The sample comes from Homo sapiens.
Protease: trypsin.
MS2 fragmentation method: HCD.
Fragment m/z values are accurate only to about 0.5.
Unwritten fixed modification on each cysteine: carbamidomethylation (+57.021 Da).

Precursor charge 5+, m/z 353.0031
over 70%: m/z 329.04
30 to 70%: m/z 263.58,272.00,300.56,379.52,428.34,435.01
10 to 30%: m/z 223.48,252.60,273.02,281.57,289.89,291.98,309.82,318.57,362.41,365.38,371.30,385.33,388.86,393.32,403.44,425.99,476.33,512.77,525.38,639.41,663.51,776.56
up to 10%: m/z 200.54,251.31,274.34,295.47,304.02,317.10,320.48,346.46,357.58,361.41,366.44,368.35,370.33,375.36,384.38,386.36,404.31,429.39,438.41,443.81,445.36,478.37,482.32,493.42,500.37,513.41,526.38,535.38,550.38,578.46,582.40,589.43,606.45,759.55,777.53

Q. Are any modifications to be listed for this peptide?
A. None.

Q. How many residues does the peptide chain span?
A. 17 residues in total.

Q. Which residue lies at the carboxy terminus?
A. R (arginine).

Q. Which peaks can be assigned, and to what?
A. 272.00: y5^2 | 300.56: y6^2 | 329.04: y7^2 or y10^3 | 379.52: y8^2 | 388.86: b7^2 | 438.41: b8^2 | 443.81: y9^2 | 445.36: y4 | 476.33: b4-17 | 493.42: y10^2 or b4 | 589.43: b5-17 | 606.45: b5 | 776.56: b7 | 777.53: b7 M+1

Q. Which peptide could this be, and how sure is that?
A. KLHNILGVETGGPGGRR (almost certain)

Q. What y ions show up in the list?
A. y4, y5, y6, y8 and y9.

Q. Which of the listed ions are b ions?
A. b5, b7 and b8.

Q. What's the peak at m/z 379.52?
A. m/z 379.52 is identified as y8^2, representing the last 8 residues (TGGPGGRR), charge 2+.